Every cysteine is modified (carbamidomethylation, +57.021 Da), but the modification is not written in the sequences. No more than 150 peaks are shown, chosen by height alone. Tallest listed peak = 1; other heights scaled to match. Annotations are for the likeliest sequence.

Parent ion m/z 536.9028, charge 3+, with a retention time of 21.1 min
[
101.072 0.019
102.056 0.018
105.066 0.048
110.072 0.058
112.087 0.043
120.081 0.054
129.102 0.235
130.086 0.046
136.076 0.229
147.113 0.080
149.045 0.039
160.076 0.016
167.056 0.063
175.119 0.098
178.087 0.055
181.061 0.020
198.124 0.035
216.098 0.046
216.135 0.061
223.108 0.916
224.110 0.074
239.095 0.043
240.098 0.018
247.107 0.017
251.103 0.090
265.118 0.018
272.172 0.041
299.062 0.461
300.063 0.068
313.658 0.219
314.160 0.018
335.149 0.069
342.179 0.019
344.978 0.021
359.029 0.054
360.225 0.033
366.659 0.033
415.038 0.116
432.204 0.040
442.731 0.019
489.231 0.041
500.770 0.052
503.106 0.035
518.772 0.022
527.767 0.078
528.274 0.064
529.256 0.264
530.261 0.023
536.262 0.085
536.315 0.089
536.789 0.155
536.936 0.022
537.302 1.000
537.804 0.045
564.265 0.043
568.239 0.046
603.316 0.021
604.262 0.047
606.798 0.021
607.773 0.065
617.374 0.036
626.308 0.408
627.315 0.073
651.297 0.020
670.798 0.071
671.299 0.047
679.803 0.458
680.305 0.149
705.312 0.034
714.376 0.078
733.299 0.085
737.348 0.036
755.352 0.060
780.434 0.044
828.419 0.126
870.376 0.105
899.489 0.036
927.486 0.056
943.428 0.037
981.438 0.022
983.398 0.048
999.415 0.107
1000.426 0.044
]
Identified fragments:
* 175.119 = y1 +R
* 272.172 = y2 +P
* 432.204 = y3 +C
* 529.256 = y4 +P
* 626.308 = y5 +P
* 313.658 = y5²⁺
* 755.352 = y6 +E
* 870.376 = y7 +D
* 999.415 = y8 +E
* 564.265 = y9²⁺ +K
* 607.773 = y10²⁺ +S
* 651.297 = y11²⁺ +S
* 679.803 = y12²⁺ +G
* 251.103 = b2 +SY
* 983.398 = b9
* 670.798 = y12-H2O²⁺
* 223.108 = a2
* 198.124 = internal-SK-H2O
* 216.135 = internal-SK
* 102.056 = imm(E)
* 112.087 = imm(R-NH3)
* 136.076 = imm(Y)
* 224.110 = a2 M+1
* 314.160 = y5²⁺ M+1
* 530.261 = y4 M+1
* 627.315 = y5 M+1
* 671.299 = y12-H2O²⁺ M+1
* 680.305 = y12²⁺ M+1
* 1000.426 = y8 M+1
Assignment: SYGSSKEDEPPCPR [high]
Molecular formula: C66H101N19O26S
Calculated monoisotopic mass: 1607.6886 Da
Mass error: -1.3 ppm
Intensity explained: 48%
Protein match: protein-synthesizing GTPase (BN1205_061320, B9PW44)
Location: 98-111
Species: Toxoplasma gondii
Measured neutral mass: 1607.687 Da

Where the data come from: In terms of species, the sample is from Toxoplasma gondii RH. The study sought to identify conoid-associated proteins in Toxoplasma gondii tachyzoites by proximity biotinylation (BioID). Three apical bait proteins (SAS6L, RNG2, MORN3) were fused to the biotin ligase BirA*, and streptavidin-enriched proteins were compared with those from the untagged parental line by label-free spectral counting. The sample: strain: RH Δku80 TATi; material: tachyzoites; treatment: biotin; dose: 150 µM; time: 24 h; medium: ED1 medium in human foreskin fibroblasts; extract: streptavidin pulldown. enzyme=trypsin. Instrument: Q Exactive.